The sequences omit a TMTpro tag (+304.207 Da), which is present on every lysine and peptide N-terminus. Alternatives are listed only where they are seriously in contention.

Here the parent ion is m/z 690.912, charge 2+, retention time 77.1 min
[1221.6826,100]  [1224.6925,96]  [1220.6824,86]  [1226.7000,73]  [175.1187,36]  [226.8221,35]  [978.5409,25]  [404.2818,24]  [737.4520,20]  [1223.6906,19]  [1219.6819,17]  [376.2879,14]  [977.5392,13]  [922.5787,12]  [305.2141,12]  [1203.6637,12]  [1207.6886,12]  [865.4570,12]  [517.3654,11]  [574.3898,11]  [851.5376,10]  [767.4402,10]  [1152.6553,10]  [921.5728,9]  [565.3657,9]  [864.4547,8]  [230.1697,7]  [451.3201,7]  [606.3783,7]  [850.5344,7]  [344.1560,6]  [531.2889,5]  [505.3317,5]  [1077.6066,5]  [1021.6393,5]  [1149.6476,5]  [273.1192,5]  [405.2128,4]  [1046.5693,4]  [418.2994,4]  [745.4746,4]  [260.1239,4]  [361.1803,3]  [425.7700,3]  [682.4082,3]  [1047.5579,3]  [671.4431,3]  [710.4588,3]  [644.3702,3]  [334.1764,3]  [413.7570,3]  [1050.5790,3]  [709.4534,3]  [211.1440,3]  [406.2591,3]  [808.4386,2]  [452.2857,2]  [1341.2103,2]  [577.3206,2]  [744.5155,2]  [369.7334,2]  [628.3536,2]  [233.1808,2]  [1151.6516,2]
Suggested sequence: VLGYIAVADR
Est. probability: 0.99
Mods: only the fixed ones
Formula: C57[13C]7H106N14[15N]2O17
Calculated monoisotopic mass: 1379.8097 Da
Cleavages seen: 8 of 9
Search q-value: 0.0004
Protein: Copper-transporting ATPase copA (copA, Q6ML02)
Location: 540-549
Neutral mass: 1379.809 Da
Peaks accounted for: y1 (175.1187), y3 (361.1803), y5 (531.2889), y6 (644.3702), y8 (864.4547), y9 (977.5392), b1 (404.2818), b2 (517.3654), b3 (574.3898), b4 (737.4520), b5 (850.5344), b6 (921.5728), y2-NH3 (273.1192), y3-NH3 (344.1560), a1 (376.2879), a4 (709.4534), int LGY (334.1764), int GYIA (405.2128), cleaved tag (305.2141)

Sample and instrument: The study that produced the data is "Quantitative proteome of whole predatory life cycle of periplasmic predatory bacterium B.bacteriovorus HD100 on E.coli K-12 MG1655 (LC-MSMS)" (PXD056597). Sample origin: Bdellovibrio bacteriovorus HD100. Conditions of this sample: strain: HD100 and K-12 MG1655; material: cell pellet; genotype: wild type; medium: Ca/HEPES buffer. The digesting enzyme was trypsin. Data acquired on Orbitrap Fusion Lumos.